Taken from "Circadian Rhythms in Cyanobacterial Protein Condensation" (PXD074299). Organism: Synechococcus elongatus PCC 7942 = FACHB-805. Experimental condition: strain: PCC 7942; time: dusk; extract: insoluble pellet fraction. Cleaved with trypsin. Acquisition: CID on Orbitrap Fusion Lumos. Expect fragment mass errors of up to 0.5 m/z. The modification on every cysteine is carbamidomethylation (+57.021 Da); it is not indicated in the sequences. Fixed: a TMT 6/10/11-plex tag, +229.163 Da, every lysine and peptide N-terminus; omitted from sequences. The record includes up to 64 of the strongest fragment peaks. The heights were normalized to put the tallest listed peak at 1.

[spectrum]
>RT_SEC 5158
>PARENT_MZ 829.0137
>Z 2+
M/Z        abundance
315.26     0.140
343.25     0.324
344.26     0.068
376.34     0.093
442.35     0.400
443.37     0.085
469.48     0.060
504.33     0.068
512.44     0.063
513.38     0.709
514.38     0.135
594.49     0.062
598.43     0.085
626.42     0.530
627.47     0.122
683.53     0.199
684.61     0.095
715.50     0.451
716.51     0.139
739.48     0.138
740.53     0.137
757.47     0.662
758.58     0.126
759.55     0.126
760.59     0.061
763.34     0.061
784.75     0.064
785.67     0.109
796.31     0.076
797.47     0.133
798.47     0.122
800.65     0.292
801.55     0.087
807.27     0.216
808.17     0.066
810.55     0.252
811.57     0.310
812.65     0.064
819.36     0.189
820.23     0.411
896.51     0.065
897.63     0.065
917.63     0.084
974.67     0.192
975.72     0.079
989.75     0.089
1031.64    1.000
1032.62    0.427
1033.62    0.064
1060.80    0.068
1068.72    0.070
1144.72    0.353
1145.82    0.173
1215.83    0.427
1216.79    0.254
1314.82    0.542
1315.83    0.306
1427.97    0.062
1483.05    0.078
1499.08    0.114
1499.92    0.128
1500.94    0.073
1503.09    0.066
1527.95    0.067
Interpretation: IVAIGGGTGLSTLLR - confident, 99%
Formula: C71[13C]4H134N19[15N]O21
Precursor error: -0.5 ppm
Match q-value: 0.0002
Source protein: Putative gluconeogenesis factor (Synpcc7942_0386, Q31RA1)
Protein positions: 153-167
Measured neutral mass: 1656.013 Da
Order not shown by the fragments: G9-L10, S11-L14
Peak identities:
y(11) 1031.64
b(3) 513.38
y(14) 1314.82
b(4) 626.42
y(11) isotope 1032.62
y(13) 1215.83
prec-H2O 2+ 820.23
b(2) 442.35
y(12) 1144.72
b(1) 343.25
y(14) isotope 1315.83
y(13) isotope 1216.79
b(5) 683.53
y(10) 974.67
y(12) isotope 1145.82
a(1) 315.26
b(6) 740.53
b(3) isotope 514.38
b(7) 797.47
y(7) 759.55
b(4) isotope 627.47
b(5) isotope 684.61
a(4) 598.43
b(2) isotope 443.37
y(9) 917.63
y(10) isotope 975.72
b(14) 1483.05
b(10) 1068.72
y(7) isotope 760.59